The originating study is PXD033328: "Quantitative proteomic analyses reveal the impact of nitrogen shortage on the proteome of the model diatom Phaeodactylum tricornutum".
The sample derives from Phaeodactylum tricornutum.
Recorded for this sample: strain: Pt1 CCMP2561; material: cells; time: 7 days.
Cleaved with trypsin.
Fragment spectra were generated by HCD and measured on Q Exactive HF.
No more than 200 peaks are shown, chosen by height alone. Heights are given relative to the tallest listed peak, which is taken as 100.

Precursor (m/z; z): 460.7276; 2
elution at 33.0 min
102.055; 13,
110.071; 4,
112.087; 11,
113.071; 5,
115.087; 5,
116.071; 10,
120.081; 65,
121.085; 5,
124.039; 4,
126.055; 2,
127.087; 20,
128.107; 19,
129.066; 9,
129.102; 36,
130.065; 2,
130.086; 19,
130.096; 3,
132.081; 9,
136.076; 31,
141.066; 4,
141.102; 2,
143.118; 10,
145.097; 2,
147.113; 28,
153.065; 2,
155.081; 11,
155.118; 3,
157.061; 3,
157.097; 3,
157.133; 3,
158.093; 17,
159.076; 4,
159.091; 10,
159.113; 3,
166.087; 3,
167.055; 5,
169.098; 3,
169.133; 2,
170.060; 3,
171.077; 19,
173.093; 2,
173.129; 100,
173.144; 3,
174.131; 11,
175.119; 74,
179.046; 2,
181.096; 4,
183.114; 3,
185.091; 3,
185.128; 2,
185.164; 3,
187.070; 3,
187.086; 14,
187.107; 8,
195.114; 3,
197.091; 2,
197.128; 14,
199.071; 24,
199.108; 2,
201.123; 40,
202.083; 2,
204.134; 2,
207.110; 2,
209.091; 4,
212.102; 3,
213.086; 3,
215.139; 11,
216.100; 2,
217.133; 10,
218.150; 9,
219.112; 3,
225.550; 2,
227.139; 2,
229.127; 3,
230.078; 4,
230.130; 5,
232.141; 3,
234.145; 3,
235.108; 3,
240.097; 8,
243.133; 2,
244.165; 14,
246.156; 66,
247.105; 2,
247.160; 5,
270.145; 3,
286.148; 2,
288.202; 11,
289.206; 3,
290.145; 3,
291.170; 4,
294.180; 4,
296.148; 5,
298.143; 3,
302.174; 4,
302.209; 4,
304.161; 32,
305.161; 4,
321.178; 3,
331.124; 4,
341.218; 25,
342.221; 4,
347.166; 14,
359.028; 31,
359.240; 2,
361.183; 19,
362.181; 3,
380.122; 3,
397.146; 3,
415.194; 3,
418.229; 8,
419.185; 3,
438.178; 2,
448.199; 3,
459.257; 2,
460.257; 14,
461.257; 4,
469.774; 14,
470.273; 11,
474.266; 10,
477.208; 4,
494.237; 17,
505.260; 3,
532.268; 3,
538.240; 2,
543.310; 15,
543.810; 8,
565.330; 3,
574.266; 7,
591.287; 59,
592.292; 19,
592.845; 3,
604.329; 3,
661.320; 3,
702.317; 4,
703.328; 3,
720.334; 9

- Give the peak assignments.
  175.119 y1; 290.145 y2; 347.166 y3; 494.237 y4; 591.287 y5; 296.148 y5^2; 720.334 y6; 201.123 b2; 158.093 y1-NH3; 477.208 y4-NH3; 574.266 y5-NH3; 702.317 y6-H2O; 183.114 b2-H2O; 173.129 a2; 302.174 a3; 102.055 Imm-E; 112.087 Imm-R-NH3; 120.081 Imm-F; 121.085 Imm-F M+1; 174.131 a2 M+1; 592.292 y5 M+1

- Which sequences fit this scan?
  SLEPFGDR
Assignment confidence: 99%

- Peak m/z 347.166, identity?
  The m/z 347.166 peak is y3, meaning the last 3 residues (GDR), charge 1+.